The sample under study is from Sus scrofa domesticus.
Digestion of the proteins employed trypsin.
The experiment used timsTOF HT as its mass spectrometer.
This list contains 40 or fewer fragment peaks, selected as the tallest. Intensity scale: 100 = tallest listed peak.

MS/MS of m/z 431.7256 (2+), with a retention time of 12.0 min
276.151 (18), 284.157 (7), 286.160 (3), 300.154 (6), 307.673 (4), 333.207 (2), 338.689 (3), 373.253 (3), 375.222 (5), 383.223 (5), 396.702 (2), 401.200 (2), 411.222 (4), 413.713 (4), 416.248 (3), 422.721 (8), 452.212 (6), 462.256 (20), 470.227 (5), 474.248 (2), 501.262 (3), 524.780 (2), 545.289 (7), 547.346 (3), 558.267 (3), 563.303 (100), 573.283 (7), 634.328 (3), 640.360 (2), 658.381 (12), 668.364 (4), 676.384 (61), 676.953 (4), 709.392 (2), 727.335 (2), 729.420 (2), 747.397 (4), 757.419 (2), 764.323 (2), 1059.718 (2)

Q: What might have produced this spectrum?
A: GEITSEVK (confident, 98%)

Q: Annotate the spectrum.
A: 300.154 b3 | 375.222 y3 | 401.200 b4 | 422.721 precursor-H2O++ | 462.256 y4 | 470.227 b5-H2O | 545.289 y5-H2O | 563.303 y5 | 658.381 y6-H2O | 676.384 y6